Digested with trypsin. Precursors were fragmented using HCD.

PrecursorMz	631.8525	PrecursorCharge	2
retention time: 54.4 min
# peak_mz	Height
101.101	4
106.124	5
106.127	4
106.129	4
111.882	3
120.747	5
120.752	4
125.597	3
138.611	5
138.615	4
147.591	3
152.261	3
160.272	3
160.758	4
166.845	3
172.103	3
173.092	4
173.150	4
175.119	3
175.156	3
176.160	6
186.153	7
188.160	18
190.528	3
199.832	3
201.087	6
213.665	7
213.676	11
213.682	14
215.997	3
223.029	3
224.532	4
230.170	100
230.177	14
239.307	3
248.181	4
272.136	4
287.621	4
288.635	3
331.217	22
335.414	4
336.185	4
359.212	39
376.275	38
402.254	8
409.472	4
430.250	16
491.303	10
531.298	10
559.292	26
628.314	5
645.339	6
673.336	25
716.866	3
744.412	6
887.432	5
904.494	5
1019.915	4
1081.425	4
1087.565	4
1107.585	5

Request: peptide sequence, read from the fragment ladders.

A precursor at m/z 631.8525 with charge 2+ means a neutral mass of 1261.690 Da.

The y series goes from the C-terminus, and its starting value is water plus a proton (19.018):
y1 376.275: +357.257 = K(+229.16)
y2 491.303: +115.028 = D
y? 904.494: +413.191 = a gap, not read here
Beyond the last y ion, up to the whole peptide (MH+): 358.20 = E with the terminal +229.16

Beginning at a proton (1.007), read the b ions from the N-terminus:
b1 359.212: +358.205 = E with the terminal +229.16
b2 430.250: +71.038 = A
b3 559.292: +129.042 = E
b4 673.336: +114.044 = N
b6 887.432: +214.096 = a mass that would fit D + V
Subtracting water and the last b ion from MH+: 357.26 = K(+229.16)

Between the cleavages of b 673.336 and y 491.303, by the precursor mass: 99.07 = V

[TMT6plex]-EAENVDK[TMT6plex] is the matched peptide, and its calculated mass is 1261.692 Da.

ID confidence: 0.98
Peak identities:
- 376.275: y1
- 491.303: y2
- 904.494: y6
- 359.212: b1
- 430.250: b2
- 559.292: b3
- 673.336: b4
- 887.432: b6
- 331.217: a1
- 402.254: a2
- 531.298: a3
- 645.339: a4
- 230.170: cleaved tag